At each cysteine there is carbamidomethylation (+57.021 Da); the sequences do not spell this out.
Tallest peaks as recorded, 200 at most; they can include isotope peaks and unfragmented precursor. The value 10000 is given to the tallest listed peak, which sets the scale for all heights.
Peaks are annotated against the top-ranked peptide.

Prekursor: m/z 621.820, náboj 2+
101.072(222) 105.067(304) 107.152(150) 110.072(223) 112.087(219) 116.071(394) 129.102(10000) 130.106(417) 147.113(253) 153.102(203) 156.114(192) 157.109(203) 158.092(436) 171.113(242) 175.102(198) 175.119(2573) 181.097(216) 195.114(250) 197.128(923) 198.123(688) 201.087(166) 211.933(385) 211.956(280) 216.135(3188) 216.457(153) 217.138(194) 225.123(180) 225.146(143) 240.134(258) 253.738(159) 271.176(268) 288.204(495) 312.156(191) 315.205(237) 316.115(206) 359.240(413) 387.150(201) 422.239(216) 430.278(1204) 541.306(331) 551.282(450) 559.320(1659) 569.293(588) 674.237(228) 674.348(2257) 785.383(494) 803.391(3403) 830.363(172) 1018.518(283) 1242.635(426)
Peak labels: imm Q = 101.072 | imm R-NH3 = 112.087 | y1-H2O = 157.109 | y1-NH3 = 158.092 | y1 = 175.119 | a2 = 197.128 | internal SK-H2O = 198.123 | internal EA = 201.087 | internal SK = 216.135 | internal SK+i = 217.138 | b2 = 225.123 | y2-NH3 = 271.176 | y2 = 288.204 | b3 = 312.156 | internal DEA = 316.115 | y3 = 359.240 | internal DEAA = 387.150 | b4-H2O = 422.239 | y4 = 430.278 | y5-H2O = 541.306 | b5-H2O = 551.282 | y5 = 559.320 | b5 = 569.293 | y6 = 674.348 | y7-H2O = 785.383 | y7 = 803.391 | y9 = 1018.518 | p = 1242.635
Peptide matches:
1. [-17.0265]-QLSKEDEAALR: confident, 99%
Chemical formula: C52H87N15O20
Share of listed intensity explained: 59%
Backbone bonds with an ion: 9 of 10
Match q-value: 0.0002
Protein: ATP synthase subunit alpha (atpA, Q0K5M5)
Position in protein: 491-501
Protein's organism: Cupriavidus necator
Precursor neutral mass: 1241.625 Da

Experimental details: The sample is from Cupriavidus necator H16. Conditions of this sample: strain: Re2058/pCB113 (derived from H16); material: promoter pull-down eluate from crude protein extract; medium: mineral salts medium with canola oil and urea; treatment: promoter DNA pull-down. Peptides were produced with trypsin as the protease. These spectra were measured on Q Exactive HF. The peak lists were processed by MaxQuant, which moves fragments of known charge to their 1+ m/z.